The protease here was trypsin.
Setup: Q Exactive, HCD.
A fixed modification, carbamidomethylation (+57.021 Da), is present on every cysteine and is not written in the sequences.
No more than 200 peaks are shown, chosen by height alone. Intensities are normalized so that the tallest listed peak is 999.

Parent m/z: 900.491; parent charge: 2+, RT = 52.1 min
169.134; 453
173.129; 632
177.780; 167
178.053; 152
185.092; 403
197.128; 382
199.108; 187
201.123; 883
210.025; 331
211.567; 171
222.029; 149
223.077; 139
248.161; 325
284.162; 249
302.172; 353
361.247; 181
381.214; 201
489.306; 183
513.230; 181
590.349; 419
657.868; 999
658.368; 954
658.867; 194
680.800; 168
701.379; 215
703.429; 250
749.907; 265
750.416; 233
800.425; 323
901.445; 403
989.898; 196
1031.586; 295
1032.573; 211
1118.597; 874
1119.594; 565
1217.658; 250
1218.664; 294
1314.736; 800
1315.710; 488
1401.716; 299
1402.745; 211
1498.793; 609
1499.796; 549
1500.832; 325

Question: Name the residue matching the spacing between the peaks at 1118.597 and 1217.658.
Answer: The distance between the peaks is 99.061, which fits the residue mass of valine (V), 99.068.

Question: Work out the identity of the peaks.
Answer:
  169.134 internal PV-CO
  173.129 a2
  185.092 internal PS
  197.128 internal PV
  199.108 internal TP
  201.123 b2
  248.161 y2
  284.162 b3-H2O
  302.172 b3
  361.247 y3
  381.214 b4-H2O
  489.306 y4
  513.230 internal PVSND
  590.349 y5
  657.868 y12++
  658.368 y12++ iso1
  658.867 y12++ iso2
  701.379 y13++
  703.429 y6
  749.907 y14++
  800.425 y15++
  1031.586 y9
  1118.597 y10
  1119.594 y10 iso1
  1217.658 y11
  1218.664 y11 iso1
  1314.736 y12
  1498.793 y14
  1499.796 y14 iso1

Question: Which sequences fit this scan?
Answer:
  SLTPSPVSNDVITQLTK (almost certain)

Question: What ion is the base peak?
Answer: The ion y12++ gives the peak at m/z 657.868; it corresponds to the last 12 residues (PVSNDVITQLTK), charge 2+.